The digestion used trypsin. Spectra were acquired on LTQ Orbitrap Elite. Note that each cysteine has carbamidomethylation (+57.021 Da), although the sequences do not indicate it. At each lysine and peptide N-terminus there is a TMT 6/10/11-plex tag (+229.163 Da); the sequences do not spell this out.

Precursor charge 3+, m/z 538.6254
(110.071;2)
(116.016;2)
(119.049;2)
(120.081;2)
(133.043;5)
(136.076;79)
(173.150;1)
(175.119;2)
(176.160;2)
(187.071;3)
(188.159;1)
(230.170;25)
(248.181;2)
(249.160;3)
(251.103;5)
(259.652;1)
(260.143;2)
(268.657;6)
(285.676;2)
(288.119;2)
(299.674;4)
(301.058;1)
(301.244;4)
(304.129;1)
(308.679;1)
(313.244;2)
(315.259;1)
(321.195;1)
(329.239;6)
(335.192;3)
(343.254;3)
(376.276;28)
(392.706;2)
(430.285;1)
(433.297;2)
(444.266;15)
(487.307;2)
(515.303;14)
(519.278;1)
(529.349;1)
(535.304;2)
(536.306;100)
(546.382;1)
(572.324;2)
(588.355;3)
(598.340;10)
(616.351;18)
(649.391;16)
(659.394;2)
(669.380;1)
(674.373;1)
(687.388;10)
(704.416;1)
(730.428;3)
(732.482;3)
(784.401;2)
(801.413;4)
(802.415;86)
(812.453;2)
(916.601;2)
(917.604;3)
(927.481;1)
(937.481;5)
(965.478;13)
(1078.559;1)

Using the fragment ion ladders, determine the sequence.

Charge 3+ and m/z 538.6254 put the neutral mass of the precursor at 1612.854 Da.

The y ladder begins at 19.018 (water plus a proton) and is read from the C-terminus:
y1 376.276: +357.258 = K(+229.16)
y2 536.306: +160.030 = C(+57.02)
y3 649.391: +113.085 = L/I
y4 812.453: +163.062 = Y
y5 927.481: +115.028 = D
Delta (MH+ - last y): 686.38 = residues not identified by this step

b ladder, starting at 1.007 for a proton, read from the N-terminus:
b1 329.239: +328.232 = V with the terminal +229.16
b2 444.266: +115.027 = D
b3 515.303: +71.037 = A
b4 616.351: +101.048 = T
b5 687.388: +71.037 = A
b6 802.415: +115.027 = D
b7 965.478: +163.063 = Y
b8 1078.559: +113.081 = L/I
The last b ion falls 517.29 short of MH+ minus water, which corresponds to a gap consistent with C(+57.02) + K(+229.16)

Spectrum assigned to VDATADYICK (calc. 1612.854 Da). The steps do not tell L from I, so the letters chosen there are not shown by the ladders.

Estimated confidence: secure, 99%
Ion assignments:
  133.043 imm C(cam)
  136.076 imm Y
  187.071 internal DA
  230.170 cleaved tag
  260.143 y2-NH3++
  268.657 y2++
  288.119 internal DAT
  301.244 a1
  329.239 b1
  376.276 y1
  444.266 b2
  487.307 a3
  515.303 b3
  519.278 y2-NH3
  536.306 y2
  588.355 a4
  598.340 b4-H2O
  616.351 b4
  649.391 y3
  659.394 a5
  669.380 b5-H2O
  687.388 b5
  784.401 b6-H2O
  802.415 b6
  812.453 y4
  927.481 y5
  937.481 a7
  965.478 b7
  1078.559 b8